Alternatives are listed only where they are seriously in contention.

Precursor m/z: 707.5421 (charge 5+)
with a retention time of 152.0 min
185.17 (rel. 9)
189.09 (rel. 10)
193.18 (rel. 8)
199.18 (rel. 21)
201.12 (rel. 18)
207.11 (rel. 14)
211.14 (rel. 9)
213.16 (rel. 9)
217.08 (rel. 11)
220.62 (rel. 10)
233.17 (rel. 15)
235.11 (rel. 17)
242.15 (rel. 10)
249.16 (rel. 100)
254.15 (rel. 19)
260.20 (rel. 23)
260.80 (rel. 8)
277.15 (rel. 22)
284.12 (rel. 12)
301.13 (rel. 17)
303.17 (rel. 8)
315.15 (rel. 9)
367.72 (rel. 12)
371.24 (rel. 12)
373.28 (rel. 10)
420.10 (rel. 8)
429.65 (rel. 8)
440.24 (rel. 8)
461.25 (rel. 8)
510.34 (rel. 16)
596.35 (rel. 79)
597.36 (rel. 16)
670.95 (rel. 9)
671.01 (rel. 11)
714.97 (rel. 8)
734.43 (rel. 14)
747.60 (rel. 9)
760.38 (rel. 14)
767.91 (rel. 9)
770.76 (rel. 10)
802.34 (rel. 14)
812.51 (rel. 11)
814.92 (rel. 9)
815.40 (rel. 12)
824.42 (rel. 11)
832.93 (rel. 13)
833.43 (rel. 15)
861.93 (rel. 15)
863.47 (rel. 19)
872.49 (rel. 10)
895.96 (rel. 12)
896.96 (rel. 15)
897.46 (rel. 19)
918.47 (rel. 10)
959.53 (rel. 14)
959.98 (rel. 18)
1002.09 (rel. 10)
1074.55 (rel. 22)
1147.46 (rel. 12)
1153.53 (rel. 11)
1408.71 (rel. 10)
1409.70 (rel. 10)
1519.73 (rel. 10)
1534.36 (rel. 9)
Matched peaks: 249.16 -> a2, 260.20 -> y2, 277.15 -> b2, 367.72 -> y6²⁺, 373.28 -> y3, 510.34 -> y4, 734.43 -> y6, 760.38 -> y13-NH3²⁺, 861.93 -> y14²⁺, 863.47 -> y7, 918.47 -> y15²⁺, 959.53 -> y8-NH3, 1074.55 -> y9-NH3, 1408.71 -> y12, 1409.70 -> y12 M+1, 1519.73 -> y13-NH3
Best hit: LYATVYHDDEESFKLWQSETDIEHSHILK
Probability correct: 90%
Error: -1.3 ppm
Intensity explained: 34%
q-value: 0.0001
Source protein: Alanine--tRNA ligase (alaS, Q8KG04)
Location: 124-152
Stretches of unproven order: L1-Y2, A3-K14, W16-Q17, S18-I22, H24-S25, L28-K29

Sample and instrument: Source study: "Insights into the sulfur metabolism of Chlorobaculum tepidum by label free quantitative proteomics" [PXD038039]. The sample under study is from Chlorobaculum tepidum TLS. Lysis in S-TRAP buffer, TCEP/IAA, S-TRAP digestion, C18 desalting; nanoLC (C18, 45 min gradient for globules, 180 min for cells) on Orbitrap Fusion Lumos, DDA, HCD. Sample details: material: whole cell lysate; time: 40 hours post incubation. The digest was prepared with trypsin. The fragmentation method was HCD.